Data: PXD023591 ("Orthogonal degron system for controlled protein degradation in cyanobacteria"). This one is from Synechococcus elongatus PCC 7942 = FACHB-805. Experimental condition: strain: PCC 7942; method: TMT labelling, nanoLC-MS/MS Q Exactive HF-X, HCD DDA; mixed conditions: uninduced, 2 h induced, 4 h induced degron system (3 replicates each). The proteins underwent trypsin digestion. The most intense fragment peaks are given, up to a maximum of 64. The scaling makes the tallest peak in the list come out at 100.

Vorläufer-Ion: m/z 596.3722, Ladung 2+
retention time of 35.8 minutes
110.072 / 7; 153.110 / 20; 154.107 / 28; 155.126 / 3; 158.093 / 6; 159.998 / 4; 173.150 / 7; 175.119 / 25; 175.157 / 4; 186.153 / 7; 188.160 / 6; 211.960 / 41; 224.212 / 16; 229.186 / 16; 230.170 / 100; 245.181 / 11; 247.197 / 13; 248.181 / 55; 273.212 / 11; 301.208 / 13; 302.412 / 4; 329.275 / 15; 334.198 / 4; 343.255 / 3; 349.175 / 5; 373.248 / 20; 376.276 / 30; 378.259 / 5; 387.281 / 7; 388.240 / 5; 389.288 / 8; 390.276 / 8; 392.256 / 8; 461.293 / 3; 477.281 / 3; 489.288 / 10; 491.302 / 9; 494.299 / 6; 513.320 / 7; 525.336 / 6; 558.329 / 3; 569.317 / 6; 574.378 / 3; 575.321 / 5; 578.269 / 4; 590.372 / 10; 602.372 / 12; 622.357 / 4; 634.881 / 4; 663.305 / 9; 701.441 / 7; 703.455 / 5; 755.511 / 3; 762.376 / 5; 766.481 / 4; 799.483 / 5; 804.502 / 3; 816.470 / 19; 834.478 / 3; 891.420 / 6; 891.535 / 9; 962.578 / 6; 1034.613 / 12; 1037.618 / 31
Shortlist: {"(+229.16)-ASTLVDK(+229.16)": 0.99}
Elemental formula: C47[13C]8H96N10[15N]2O16; Error: +1.9 ppm; Explained intensity: 34%; Species: Synechococcus elongatus
Peak identities:
110.072 / 7 <?>; 153.110 / 20 <?>; 154.107 / 28 <?>; 155.126 / 3 <?>; 158.093 / 6 <?>; 159.998 / 4 <?>; 173.150 / 7 <?>; 175.119 / 25 <?>; 175.157 / 4 <?>; 186.153 / 7 <?>; 188.160 / 6 <?>; 211.960 / 41 <?>; 224.212 / 16 <?>; 229.186 / 16 <?>; 230.170 / 100 <intact tag>; 245.181 / 11 <?>; 247.197 / 13 <?>; 248.181 / 55 <?>; 273.212 / 11 <a1+>; 301.208 / 13 <b1+>; 302.412 / 4 <?>; 329.275 / 15 <?>; 334.198 / 4 <?>; 343.255 / 3 <?>; 349.175 / 5 <?>; 373.248 / 20 <?>; 376.276 / 30 <y1+>; 378.259 / 5 <?>; 387.281 / 7 <?>; 388.240 / 5 <b2+>; 389.288 / 8 <?>; 390.276 / 8 <?>; 392.256 / 8 <?>; 461.293 / 3 <a3+>; 477.281 / 3 <?>; 489.288 / 10 <b3+>; 491.302 / 9 <y2+>; 494.299 / 6 <?>; 513.320 / 7 <?>; 525.336 / 6 <?>; 558.329 / 3 <?>; 569.317 / 6 <?>; 574.378 / 3 <a4+>; 575.321 / 5 <?>; 578.269 / 4 <?>; 590.372 / 10 <y3+>; 602.372 / 12 <b4+>; 622.357 / 4 <?>; 634.881 / 4 <?>; 663.305 / 9 <?>; 701.441 / 7 <b5+>; 703.455 / 5 <y4+>; 755.511 / 3 <?>; 762.376 / 5 <?>; 766.481 / 4 <?>; 799.483 / 5 <?>; 804.502 / 3 <y5+>; 816.470 / 19 <b6+>; 834.478 / 3 <?>; 891.420 / 6 <?>; 891.535 / 9 <y6+>; 962.578 / 6 <?>; 1034.613 / 12 <?>; 1037.618 / 31 <?>